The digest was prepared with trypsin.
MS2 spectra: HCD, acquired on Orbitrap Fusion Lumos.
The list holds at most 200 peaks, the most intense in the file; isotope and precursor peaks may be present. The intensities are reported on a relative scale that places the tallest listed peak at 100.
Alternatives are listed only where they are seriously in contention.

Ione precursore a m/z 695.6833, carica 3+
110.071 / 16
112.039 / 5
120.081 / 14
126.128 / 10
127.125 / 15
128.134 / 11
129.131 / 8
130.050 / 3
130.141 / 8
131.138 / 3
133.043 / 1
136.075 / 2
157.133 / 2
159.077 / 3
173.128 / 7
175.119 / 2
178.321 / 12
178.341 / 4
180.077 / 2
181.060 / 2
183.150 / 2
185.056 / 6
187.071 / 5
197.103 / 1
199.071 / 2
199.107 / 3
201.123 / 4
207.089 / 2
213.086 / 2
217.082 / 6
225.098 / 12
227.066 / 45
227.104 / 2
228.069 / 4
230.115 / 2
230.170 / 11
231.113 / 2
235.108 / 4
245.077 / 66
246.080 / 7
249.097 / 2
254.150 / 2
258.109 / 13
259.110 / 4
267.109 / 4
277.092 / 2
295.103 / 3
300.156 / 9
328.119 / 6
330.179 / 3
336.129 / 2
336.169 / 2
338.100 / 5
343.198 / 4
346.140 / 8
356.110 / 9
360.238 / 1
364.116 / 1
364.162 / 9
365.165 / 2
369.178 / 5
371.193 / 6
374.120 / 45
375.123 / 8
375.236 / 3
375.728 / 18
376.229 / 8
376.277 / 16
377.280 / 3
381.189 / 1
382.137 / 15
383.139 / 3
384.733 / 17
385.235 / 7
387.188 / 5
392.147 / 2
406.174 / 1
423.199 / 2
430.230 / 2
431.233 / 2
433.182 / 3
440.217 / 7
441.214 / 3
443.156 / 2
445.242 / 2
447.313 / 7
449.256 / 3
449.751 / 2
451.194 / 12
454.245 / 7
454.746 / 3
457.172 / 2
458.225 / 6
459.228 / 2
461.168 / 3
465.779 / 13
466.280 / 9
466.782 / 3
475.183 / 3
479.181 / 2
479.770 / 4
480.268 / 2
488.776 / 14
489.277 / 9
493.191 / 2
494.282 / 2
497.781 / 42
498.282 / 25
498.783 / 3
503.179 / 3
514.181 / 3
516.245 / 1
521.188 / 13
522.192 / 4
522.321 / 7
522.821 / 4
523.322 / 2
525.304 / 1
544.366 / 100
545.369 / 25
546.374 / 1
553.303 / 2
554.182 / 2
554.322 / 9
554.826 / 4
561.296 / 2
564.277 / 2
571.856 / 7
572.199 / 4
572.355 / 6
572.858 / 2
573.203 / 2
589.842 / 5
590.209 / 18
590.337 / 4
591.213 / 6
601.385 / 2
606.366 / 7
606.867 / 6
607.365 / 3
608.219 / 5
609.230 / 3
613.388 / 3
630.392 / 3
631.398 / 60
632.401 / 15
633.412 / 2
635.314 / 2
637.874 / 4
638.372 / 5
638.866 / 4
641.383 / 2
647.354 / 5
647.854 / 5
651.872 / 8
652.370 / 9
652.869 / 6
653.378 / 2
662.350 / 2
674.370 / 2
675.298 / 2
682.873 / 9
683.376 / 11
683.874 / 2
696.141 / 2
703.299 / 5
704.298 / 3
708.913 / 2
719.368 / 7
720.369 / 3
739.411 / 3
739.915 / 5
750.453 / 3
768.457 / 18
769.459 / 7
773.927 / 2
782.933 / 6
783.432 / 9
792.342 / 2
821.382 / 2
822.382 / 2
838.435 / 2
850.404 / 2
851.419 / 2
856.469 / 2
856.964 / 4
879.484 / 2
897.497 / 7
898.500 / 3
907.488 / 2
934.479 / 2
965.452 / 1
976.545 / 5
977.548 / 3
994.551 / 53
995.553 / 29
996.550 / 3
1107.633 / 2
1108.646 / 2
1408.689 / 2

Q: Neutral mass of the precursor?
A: 2084.028 Da, from (m/z − 1.00728) × 3.

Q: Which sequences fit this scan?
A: [+42.0106]-SDEFSLADALPEHSPAK[+229.1629] (prob. 0.99)

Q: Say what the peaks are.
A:
- y1, 376.277
- y2, 447.313
- y3, 544.366
- y4, 631.398
- y5, 768.457
- y5++, 384.733
- y6, 897.497
- y6++, 449.256
- y7, 994.551
- y7++, 497.781
- y8, 1107.633
- y8++, 554.322
- y9++, 589.842
- y10++, 647.354
- y11++, 682.873
- y12++, 739.411
- y13++, 782.933
- y14++, 856.469
- b2, 245.077
- b3, 374.120
- b4, 521.188
- b5, 608.219
- b7, 792.342
- y4-H2O, 613.388
- y5-H2O, 750.453
- y5-H2O++, 375.728
- y6-H2O, 879.484
- y7-H2O, 976.545
- y7-H2O++, 488.776
- y13-H2O++, 773.927
- b2-H2O, 227.066
- b3-H2O, 356.110
- b4-H2O, 503.179
- b5-H2O, 590.209
- b6-H2O, 703.299
- a2, 217.082
- a4, 493.191
- internal-AD-CO, 159.077
- internal-SL-CO, 173.128
- internal-AD, 187.071
- internal-HS-CO, 197.103
- internal-PE-CO, 199.107
- internal-SL, 201.123
- internal-HS-H2O, 207.089
- internal-HS, 225.098
- internal-PE, 227.104
- internal-FS, 235.108
- internal-EH-H2O, 249.097
- internal-ADA, 258.109
- internal-EH, 267.109
- internal-LAD, 300.156
- internal-PEH, 364.162
- internal-LADA, 371.193
- internal-SLAD, 387.188
- internal-DEF, 392.147
- internal-PEHS, 451.194
- internal-DEFS, 479.181
- immonium H, 110.071
- immonium F, 120.081
- cleaved tag, 230.170
- tag reporter, 126.128
- tag reporter, 127.125
- tag reporter, 128.134
- tag reporter, 129.131
- tag reporter, 130.141
- tag reporter, 131.138
- b2-H2O M+1, 228.069
- b2 M+1, 246.080
- internal-ADA M+1, 259.110
- internal-PEH M+1, 365.165
- b3 M+1, 375.123
- y5-H2O++ M+1, 376.229
- y1 M+1, 377.280
- y5++ M+1, 385.235
- y7-H2O++ M+1, 489.277
- y7++ M+1, 498.282
- y7++ M+2, 498.783
- b4 M+1, 522.192
- y3 M+1, 545.369
- y3 M+2, 546.374
- y8++ M+1, 554.826
- b5-H2O M+1, 591.213
- y4 M+1, 632.401
- y10++ M+1, 647.854
- y11++ M+1, 683.376
- y11++ M+2, 683.874
- b6-H2O M+1, 704.298
- y12++ M+1, 739.915
- y5 M+1, 769.459
- y13++ M+1, 783.432
- y6 M+1, 898.500
- y7-H2O M+1, 977.548
- y7 M+1, 995.553
- y7 M+2, 996.550
- y8 M+1, 1108.646

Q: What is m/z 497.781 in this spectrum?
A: Identity of m/z 497.781: y7++ - the last 7 residues (PEHSPAK), charge 2+.

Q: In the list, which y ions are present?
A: y1, y2, y3, y4, y5, y6, y7, y8, y9, y10, y11, y12, y13 and y14.

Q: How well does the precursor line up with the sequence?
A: From the calculated m/z, 695.6828, an error of +0.8 ppm follows.

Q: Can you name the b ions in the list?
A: b2, b3, b4, b5 and b7.